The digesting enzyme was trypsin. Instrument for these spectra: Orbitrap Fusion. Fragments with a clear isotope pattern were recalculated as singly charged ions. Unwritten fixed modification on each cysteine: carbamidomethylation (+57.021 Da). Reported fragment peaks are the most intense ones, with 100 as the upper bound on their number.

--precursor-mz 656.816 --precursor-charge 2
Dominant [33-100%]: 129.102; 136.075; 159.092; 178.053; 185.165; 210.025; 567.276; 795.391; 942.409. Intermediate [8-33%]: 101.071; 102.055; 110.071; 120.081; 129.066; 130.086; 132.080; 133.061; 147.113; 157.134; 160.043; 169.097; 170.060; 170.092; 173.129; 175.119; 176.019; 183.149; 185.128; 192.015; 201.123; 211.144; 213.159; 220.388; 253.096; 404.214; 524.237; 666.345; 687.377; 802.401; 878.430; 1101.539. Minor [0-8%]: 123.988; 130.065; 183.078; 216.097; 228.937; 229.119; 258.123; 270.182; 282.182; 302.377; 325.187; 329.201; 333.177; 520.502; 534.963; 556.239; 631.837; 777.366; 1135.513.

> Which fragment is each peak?
m/z 159.092: imm. W
m/z 795.391: y7
m/z 129.102: y1-H2O
m/z 136.075: imm. Y
m/z 567.276: y5
m/z 157.134: a2
m/z 185.128: b2
m/z 147.113: y1
m/z 404.214: y4
m/z 666.345: y6
m/z 878.430: y8-CH4SO
m/z 102.055: imm. E
m/z 130.086: y1-NH3
m/z 333.177: y3
m/z 556.239: y9-NH3++

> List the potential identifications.
IAWM(ox)EVYAGEK - 0.99

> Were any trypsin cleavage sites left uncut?
The peptide contains none.

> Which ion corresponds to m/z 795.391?
The peak at m/z 795.391 belongs to y7, i.e. the last 7 residues (EVYAGEK), charge 1+.

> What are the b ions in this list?
b2.